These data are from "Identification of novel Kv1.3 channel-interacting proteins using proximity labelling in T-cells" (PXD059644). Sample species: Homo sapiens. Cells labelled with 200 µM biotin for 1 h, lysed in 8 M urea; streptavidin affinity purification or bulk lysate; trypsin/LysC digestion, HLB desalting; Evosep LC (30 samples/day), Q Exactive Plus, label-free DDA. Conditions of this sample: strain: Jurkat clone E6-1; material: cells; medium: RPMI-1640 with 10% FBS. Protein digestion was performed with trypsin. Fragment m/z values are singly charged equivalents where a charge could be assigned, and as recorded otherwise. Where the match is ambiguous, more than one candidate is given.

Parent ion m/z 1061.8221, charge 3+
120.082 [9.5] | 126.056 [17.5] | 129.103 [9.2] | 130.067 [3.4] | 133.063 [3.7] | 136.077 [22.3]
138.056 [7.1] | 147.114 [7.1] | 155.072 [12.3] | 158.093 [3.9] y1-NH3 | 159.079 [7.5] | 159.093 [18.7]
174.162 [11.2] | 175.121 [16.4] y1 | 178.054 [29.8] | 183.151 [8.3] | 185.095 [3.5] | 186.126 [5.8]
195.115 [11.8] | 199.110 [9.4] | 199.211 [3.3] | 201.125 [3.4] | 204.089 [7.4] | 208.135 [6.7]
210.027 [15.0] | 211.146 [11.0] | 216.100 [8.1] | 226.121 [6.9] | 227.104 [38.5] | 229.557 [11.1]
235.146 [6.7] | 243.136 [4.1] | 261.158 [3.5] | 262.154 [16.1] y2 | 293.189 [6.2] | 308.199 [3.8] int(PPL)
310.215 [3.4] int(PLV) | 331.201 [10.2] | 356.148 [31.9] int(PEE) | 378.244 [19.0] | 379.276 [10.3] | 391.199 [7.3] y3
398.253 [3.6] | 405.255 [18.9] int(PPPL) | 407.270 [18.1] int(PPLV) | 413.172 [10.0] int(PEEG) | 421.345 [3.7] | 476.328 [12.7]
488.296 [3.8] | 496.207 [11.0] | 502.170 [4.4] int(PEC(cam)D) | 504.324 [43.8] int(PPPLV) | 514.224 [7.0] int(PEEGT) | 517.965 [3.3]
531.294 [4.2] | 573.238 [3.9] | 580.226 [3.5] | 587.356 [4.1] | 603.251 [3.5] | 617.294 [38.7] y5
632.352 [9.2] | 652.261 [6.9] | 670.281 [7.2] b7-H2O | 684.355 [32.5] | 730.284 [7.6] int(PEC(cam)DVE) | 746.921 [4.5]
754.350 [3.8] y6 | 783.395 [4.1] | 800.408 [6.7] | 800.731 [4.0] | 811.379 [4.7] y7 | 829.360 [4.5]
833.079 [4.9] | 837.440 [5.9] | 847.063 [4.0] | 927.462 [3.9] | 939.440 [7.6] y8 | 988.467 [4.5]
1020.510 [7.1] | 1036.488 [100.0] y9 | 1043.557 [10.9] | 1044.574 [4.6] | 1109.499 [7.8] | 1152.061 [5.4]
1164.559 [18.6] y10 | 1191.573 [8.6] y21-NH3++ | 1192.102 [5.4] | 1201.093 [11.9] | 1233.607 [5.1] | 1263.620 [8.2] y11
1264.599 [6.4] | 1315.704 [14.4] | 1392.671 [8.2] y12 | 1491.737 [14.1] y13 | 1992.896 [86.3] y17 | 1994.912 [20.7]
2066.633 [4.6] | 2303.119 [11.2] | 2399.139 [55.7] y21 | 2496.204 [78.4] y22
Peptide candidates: {"SSPEEGTPPPLVPEC(cam)DVEVQPQGHPEESR": "99%"}
Calculated mass: 3182.4462 Da
Share of listed intensity explained: 50%
From protein: Pleckstrin homology-like domain family B member 3 (PHLDB3, Q6NSJ2)
Protein positions: 5-33
Precursor neutral mass: 3182.444 Da
Order not fixed by the main ion series: S1-T7, P9-V12, P13-D16, P25-E26